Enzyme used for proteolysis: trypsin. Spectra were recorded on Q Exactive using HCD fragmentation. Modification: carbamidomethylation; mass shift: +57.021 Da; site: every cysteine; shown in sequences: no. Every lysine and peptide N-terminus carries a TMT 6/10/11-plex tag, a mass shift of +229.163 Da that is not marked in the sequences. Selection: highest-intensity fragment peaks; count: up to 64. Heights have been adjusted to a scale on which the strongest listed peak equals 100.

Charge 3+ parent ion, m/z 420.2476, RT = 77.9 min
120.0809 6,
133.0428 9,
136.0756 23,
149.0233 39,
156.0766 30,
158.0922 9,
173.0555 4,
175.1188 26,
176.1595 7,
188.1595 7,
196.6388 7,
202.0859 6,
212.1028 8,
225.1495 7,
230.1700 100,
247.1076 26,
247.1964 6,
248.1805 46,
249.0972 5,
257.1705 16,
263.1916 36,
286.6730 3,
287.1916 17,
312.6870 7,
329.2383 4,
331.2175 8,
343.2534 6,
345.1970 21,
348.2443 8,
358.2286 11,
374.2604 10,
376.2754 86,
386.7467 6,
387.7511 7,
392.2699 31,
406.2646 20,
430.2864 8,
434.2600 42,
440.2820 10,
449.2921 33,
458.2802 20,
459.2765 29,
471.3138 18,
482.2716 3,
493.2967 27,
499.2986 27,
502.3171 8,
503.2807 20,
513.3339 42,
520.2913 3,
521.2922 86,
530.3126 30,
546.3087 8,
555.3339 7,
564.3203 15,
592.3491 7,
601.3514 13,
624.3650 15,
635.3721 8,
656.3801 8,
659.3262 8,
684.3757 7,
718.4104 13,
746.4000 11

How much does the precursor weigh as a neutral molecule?
Taking the proton mass 1.00728 off the m/z and then multiplying by 3 gives 1257.721 Da.

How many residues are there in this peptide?
Residues: 7.

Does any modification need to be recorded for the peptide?
Negative.

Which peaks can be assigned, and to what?
376.2754: y1, 513.3339: y2, 257.1705: y2^2, 287.1916: b1, 434.2600: b2, 521.2922: b3, 746.4000: b5, 624.3650: y3-17, 312.6870: y3-17^2, 503.2807: b3-18, 406.2646: a2, 493.2967: a3, 718.4104: a5, 120.0809: imm F, 230.1700: whole tag

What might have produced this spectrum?
  GFSPQHK | 90%

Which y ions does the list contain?
y1 and y2.

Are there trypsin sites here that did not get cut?
None present.

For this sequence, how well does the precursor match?
The calculated value is m/z 420.2485, and the resulting error is -2.0 ppm.

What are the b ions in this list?
b1, b2, b3 and b5.